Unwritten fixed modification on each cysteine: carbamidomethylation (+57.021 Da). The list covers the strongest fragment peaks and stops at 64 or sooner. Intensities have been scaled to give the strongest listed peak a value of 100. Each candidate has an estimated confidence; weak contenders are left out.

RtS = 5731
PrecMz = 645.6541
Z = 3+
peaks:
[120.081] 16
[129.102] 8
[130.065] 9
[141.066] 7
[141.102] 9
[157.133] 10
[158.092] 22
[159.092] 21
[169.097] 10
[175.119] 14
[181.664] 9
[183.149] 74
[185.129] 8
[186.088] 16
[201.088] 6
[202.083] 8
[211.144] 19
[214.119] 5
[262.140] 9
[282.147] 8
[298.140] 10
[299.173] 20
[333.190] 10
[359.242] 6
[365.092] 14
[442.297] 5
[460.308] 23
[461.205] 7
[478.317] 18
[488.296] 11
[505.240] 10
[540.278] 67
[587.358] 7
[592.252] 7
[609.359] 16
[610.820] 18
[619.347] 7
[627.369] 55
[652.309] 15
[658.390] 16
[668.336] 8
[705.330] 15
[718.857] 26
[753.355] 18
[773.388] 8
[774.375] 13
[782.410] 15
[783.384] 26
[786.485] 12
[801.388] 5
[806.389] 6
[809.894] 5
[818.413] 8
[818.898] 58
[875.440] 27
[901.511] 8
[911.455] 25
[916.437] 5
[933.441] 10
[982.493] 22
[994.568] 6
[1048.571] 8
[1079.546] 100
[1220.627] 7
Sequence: NALAETDGDFDKAVEALR
Conf.: 99%
Mods: none; Theoretical neutral mass: 1933.9381 Da; Explained intensity: 32%; Bonds covered: 13 of 17; Protein: Elongation factor Ts (tsf, P9WNM1); Position in protein: 25-42; Neutral mass: 1933.940 Da
Labelled peaks: 120.08: immonium F, 158.09: a(2), 175.12: y(1), 186.09: b(2), 282.15: b(3)-NH3, 299.17: b(3), 359.24: y(3), 587.36: y(5), 610.82: y(11)^2+, 658.39: y(6), 668.34: y(12)^2+, 718.86: y(13)^2+, 774.38: y(14)-H2O^2+, 783.38: y(14)^2+, 786.49: y(7), 809.89: y(15)-H2O^2+, 818.90: y(15)^2+, 875.44: y(16)^2+, 901.51: y(8), 1048.57: y(9), 1220.63: y(11)
Probable second peptide in the scan: VNVKPQVDLWTFGDTGR (3+, m/z 644.67): 214.12: b(2), 333.19: y(3), 505.24: y(5), 652.31: y(6), 753.36: y(7)

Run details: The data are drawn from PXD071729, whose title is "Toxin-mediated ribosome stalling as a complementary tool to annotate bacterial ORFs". Sample source (organism): Mycobacterium tuberculosis H37Rv. The protease here was trypsin. The instrument used was Orbitrap Eclipse.